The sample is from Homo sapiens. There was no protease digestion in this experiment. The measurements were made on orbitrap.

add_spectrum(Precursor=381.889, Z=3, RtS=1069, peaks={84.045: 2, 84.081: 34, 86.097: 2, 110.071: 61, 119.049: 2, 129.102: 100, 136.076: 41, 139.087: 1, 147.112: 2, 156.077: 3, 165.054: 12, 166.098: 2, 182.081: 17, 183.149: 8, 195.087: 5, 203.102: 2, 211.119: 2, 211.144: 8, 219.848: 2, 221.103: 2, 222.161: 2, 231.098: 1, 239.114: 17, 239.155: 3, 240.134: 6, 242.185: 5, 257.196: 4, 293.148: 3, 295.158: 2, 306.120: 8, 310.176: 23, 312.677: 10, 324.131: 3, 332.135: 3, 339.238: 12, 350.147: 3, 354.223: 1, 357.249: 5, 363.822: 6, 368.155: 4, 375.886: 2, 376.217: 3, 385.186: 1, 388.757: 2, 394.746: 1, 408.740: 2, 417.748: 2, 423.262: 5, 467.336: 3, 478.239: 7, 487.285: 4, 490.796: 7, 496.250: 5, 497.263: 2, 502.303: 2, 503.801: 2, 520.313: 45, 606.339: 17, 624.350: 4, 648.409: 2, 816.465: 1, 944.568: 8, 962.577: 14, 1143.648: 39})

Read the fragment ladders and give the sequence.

Precursor record: m/z 381.889 | charge 3+ | neutral mass 1142.645 Da.

y series, reading in from the C-terminus, initial value water plus a proton (19.018):
y1 182.081: +163.063 = Y
y2 310.176: +128.095 = K
y3 423.262: +113.086 = L/I
y4 520.313: +97.051 = P
y5 648.409: +128.096 = K
From the final y ion to the whole peptide (MH+): 495.24 = an open gap

Reading the b ions from the N-terminus, with a proton (1.007) as the start:
b2 239.114: +238.107 = a gap consistent with H + T
b3 368.155: +129.041 = E
b4 496.250: +128.095 = K
b5 624.350: +128.100 = K
b(n) 962.577: +338.227 = an open gap
Subtracting water and the last b ion from MH+: 163.06 = Y

Combined: <238.107>EKKPLKY. These steps give only the mass of each gap. Mass does not tell L from I, so L stands for either.

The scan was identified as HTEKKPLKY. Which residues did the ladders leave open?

The gap of 238.107 is HT, calculated 238.107.
Whole peptide: calculated 1142.645 Da, measured 1142.645.

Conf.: 0.99
Fragment matches: {"182.081": "y1", "310.176": "y2", "423.262": "y3", "520.313": "y4", "648.409": "y5", "388.757": "y6^2+", "503.801": "y8^2+", "239.114": "b2", "368.155": "b3", "496.250": "b4", "624.350": "b5", "312.677": "b5^2+", "417.748": "b7^2+", "962.577": "b8", "293.148": "y2-17", "502.303": "y4-18", "221.103": "b2-18", "350.147": "b3-18", "478.239": "b4-18", "606.339": "b5-18", "816.465": "b7-18", "408.740": "b7-18^2+", "944.568": "b8-18", "211.119": "a2", "375.886": "precursor-18^3+", "376.217": "precursor-17^3+", "1143.648": "precursor", "183.149": "internal-PL-28", "203.102": "internal-TE-28", "211.144": "internal-PL", "231.098": "internal-TE", "242.185": "internal-LK", "257.196": "internal-KK", "339.238": "internal-KPL", "467.336": "internal-KKPL", "487.285": "internal-TEKK", "84.045": "immonium E-18", "84.081": "immonium K-17", "86.097": "immonium L/I", "110.071": "immonium H", "136.076": "immonium Y"}